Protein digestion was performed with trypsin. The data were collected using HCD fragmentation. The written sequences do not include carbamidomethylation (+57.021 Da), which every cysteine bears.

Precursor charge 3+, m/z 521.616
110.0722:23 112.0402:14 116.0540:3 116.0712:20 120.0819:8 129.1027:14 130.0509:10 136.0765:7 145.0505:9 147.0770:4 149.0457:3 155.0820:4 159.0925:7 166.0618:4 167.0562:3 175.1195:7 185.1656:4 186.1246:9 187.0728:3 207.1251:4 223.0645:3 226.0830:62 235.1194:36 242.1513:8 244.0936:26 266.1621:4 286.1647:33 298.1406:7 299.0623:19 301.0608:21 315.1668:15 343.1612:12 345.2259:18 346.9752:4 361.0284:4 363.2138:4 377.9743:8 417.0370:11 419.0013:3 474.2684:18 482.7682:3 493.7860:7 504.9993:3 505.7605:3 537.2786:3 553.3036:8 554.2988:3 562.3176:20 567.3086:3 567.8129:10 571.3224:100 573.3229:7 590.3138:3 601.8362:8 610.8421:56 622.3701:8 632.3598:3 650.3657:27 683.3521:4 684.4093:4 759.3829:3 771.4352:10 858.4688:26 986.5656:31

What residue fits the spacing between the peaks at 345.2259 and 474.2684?
The two peaks differ by 129.0425; this matches glutamate (E), residue mass 129.0426.

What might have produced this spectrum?
[+42.0106]-SNVPHKSSLPEGIR
Certainty: high, 99%

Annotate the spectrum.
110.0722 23 imm H
112.0402 14 ?
116.0540 3 ?
116.0712 20 ?
120.0819 8 ?
129.1027 14 ?
130.0509 10 b1
136.0765 7 ?
145.0505 9 ?
147.0770 4 ?
149.0457 3 ?
155.0820 4 ?
159.0925 7 ?
166.0618 4 ?
167.0562 3 ?
175.1195 7 y1
185.1656 4 ?
186.1246 9 ?
187.0728 3 int EG
207.1251 4 int PH-CO
223.0645 3 ?
226.0830 62 b2-H2O
235.1194 36 int PH
242.1513 8 ?
244.0936 26 b2
266.1621 4 int HK
286.1647 33 y5^2
298.1406 7 ?
299.0623 19 ?
301.0608 21 ?
315.1668 15 a3
343.1612 12 b3
345.2259 18 y3
346.9752 4 ?
361.0284 4 ?
363.2138 4 int PHK
377.9743 8 ?
417.0370 11 ?
419.0013 3 ?
474.2684 18 y4
482.7682 3 ?
493.7860 7 y9^2
504.9993 3 ?
505.7605 3 ?
537.2786 3 int PHKSS
553.3036 8 ?
554.2988 3 y5-NH3
562.3176 20 y10^2
567.3086 3 ?
567.8129 10 ?
571.3224 100 y5
573.3229 7 ?
590.3138 3 ?
601.8362 8 y11-H2O^2
610.8421 56 y11^2
622.3701 8 ?
632.3598 3 ?
650.3657 27 int PHKSSL
683.3521 4 ?
684.4093 4 y6
759.3829 3 ?
771.4352 10 y7
858.4688 26 y8
986.5656 31 y9

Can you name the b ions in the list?
b1, b2 and b3.

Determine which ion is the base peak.
For m/z 571.3224, the assignment is y5: the last 5 residues (PEGIR), charge 1+.

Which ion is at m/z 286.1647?
m/z 286.1647 represents y5^2, namely the last 5 residues (PEGIR), charge 2+.